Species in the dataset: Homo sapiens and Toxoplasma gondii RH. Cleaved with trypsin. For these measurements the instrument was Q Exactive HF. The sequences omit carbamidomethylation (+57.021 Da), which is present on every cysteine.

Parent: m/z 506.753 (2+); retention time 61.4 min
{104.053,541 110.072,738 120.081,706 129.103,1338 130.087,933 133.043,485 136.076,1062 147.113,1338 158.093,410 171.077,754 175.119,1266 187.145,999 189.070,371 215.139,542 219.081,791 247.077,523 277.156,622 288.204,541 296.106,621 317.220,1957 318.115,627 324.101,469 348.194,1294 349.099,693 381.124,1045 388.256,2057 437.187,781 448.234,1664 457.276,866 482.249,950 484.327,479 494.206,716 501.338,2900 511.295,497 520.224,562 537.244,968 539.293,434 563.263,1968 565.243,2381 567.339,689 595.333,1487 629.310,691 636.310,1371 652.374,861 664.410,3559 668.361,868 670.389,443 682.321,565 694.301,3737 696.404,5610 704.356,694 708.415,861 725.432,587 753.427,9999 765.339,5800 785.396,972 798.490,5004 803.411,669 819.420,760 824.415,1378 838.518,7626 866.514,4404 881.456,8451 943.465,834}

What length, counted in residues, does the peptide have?
Its length is 9 residues.

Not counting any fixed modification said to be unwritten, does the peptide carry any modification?
No, none.

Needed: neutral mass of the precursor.
1011.491 Da, obtained as 2 × (m/z − 1.00728).

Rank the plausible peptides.
MGCYLAVAK
Confidence: 99%
Could also be: n/a

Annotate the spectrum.
104.053 [imm(M)], 129.103 [y1-H2O], 130.087 [y1-NH3], 133.043 [imm(C(cam))], 136.076 [imm(Y)], 147.113 [y1], 189.070 [b2], 317.220 [y3], 348.194 [int. YLA], 349.099 [b3], 381.124 [int. GCY], 388.256 [y4], 437.187 [int. CYL], 494.206 [int. GCYL], 501.338 [y5], 664.410 [y6], 881.456 [y8]

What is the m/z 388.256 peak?
The ion observed at m/z 388.256 is y4. It represents the last 4 residues (AVAK), charge 1+.

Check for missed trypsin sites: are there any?
None.

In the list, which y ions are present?
y1, y3, y4, y5, y6 and y8.